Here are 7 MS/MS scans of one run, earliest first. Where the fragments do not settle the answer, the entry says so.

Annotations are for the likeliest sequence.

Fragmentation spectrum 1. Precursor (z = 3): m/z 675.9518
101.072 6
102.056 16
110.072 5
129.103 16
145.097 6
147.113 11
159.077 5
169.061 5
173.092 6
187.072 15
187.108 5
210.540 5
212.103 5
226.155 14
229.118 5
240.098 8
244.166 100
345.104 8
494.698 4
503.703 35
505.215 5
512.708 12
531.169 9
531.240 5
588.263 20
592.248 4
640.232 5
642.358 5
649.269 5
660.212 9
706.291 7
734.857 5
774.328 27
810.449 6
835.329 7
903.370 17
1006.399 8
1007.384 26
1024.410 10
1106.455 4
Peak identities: y1 at 147.113; y2 at 244.166; y5 at 531.240; y6 at 588.263; y8 at 774.328; y9 at 903.370; b10 at 1024.410; b10 2+ at 512.708; y1-H2O at 129.103; y2-H2O at 226.155; b2-NH3 at 240.098; b4-NH3 at 505.215; b5-NH3 at 592.248; b6-NH3 at 649.269; b7-NH3 at 706.291; b8-NH3 at 835.329; b10-H2O at 1006.399; b10-NH3 at 1007.384; b10-H2O 2+ at 503.703; b11-NH3 at 1106.455; a1 at 101.072; internal GE-CO at 159.077; internal GE-H2O at 169.061; internal GE at 187.072; internal VE at 229.118; internal GGDD at 345.104; imm E at 102.056; imm H at 110.072
Ranking: {"QQQHSGGEGDVEGEGGDDPK": 0.90}

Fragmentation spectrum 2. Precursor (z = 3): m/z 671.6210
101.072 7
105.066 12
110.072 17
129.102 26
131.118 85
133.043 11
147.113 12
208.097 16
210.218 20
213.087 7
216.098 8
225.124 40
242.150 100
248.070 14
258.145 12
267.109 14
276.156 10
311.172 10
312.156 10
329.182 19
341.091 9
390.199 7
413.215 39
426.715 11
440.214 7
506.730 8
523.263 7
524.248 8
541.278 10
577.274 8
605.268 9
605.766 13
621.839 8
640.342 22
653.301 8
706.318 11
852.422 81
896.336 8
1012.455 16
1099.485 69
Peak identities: y1 at 147.113; y2 at 276.156; y4 at 390.199; b2 at 267.109; b7 at 896.336; y1-H2O at 129.102; y2-H2O at 258.145; imm Q at 101.072; imm H at 110.072
Ranking: {"HEQEQEDLDNQQEGGEK": 0.90}

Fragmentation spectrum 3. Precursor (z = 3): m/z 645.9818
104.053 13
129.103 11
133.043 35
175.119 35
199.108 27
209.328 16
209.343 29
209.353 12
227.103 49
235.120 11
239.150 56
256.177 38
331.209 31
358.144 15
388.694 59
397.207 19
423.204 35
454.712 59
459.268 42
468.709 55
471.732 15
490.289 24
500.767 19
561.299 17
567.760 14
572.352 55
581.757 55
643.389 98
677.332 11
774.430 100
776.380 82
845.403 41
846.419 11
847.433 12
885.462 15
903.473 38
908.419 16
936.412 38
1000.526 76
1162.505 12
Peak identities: y1 at 175.119; y3 at 331.209; y4 at 459.268; y5 at 572.352; y6 at 643.389; y7 at 774.430; y8 at 903.473; y9 at 1000.526; y9 2+ at 500.767; b2 at 256.177; b4 at 490.289; b8 at 776.380; b8 2+ at 388.694; b9 at 936.412; b9 2+ at 468.709; b11 at 1162.505; b11 2+ at 581.757; y8-H2O at 885.462; b2-NH3 at 239.150; a9 at 908.419; internal PE-CO at 199.108; internal PE at 227.103; internal PH at 235.120; internal PEM at 358.144; imm M at 104.053; imm C(cam) at 133.043
Ranking: {"VRPHGGGDC(+57.02)PEMALQGVR": 0.99}

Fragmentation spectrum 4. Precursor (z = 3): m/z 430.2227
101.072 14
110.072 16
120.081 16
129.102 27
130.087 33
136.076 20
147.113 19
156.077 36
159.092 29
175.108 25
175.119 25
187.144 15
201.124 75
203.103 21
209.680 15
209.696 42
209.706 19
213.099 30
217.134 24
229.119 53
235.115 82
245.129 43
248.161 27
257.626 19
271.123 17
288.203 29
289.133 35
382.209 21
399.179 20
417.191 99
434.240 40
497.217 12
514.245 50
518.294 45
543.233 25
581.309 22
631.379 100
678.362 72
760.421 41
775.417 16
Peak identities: y1 at 147.113; y2 at 248.161; y3 at 434.240; y4 at 581.309; y5 at 678.362; y6 at 775.417; b2 at 289.133; b3 at 417.191; b4 at 514.245; b4 2+ at 257.626; y1-H2O at 129.102; y1-NH3 at 130.087; b2-H2O at 271.123; b3-H2O at 399.179; b4-NH3 at 497.217; imm Q at 101.072; imm F at 120.081; imm W at 159.092
Ranking: {"C(+57.02)KQPPPFWTK": 0.99}

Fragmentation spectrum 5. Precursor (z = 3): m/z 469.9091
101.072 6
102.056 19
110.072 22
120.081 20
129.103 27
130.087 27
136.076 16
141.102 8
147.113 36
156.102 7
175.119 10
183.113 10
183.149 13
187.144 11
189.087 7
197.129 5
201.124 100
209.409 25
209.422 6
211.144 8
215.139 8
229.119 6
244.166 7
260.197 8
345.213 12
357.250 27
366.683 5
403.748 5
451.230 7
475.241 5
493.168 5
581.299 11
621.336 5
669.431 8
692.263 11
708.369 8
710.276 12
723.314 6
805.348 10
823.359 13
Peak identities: y1 at 147.113; y2 at 260.197; y3 at 357.250; y6 at 669.431; y7 2+ at 403.748; b2 at 229.119; y1-H2O at 129.103; y1-NH3 at 130.087; y10-H2O 2+ at 581.299; a2 at 201.124; internal IP-CO at 183.149; internal IP at 211.144; imm Q at 101.072; imm E at 102.056; imm H at 110.072
Ranking: {"DLEEDHAQIPIK": 0.99}

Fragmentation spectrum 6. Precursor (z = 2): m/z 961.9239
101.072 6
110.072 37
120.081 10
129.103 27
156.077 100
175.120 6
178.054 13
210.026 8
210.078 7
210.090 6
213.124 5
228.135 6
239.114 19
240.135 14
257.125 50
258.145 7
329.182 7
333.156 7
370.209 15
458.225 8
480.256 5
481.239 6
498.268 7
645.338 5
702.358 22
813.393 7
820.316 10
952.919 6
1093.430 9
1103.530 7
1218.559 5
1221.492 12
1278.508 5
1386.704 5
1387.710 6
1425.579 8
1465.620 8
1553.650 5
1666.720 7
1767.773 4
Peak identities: y1 at 175.120; b2 at 228.135; p-H2O 2+ at 952.919
Ranking: {"INNAYDYNTYNIEC(+57.02)R": 0.60}

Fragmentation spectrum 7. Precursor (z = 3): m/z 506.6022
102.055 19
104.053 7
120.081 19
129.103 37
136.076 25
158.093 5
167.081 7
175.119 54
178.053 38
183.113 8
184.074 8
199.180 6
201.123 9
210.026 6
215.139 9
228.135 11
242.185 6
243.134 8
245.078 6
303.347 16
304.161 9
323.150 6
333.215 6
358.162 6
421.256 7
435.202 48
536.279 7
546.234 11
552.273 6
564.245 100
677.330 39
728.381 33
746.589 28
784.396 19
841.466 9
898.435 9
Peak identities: y1 at 175.119; y2 at 304.161; y3 at 435.202; y4 at 564.245; y5 at 677.330; b2 at 242.185; b6 at 728.381; b7 at 841.466; y1-NH3 at 158.093; y4-H2O at 546.234; internal EL-CO at 215.139; internal EL at 243.134; internal ED at 245.078; internal LED at 358.162; imm E at 102.055; imm M at 104.053
Ranking: {"IKELEDLLEMER": 0.98}

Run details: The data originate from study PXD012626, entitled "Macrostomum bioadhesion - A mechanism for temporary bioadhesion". The sample was prepared from Macrostomum lignano. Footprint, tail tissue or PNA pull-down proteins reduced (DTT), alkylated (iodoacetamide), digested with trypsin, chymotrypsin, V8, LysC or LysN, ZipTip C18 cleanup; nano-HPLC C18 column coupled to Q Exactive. Conditions of this sample: strain: DV1; material: tail tissue; extract: deglycosylated. The enzyme used for digestion was trypsin. Fragmentation: HCD; instrument: Q Exactive.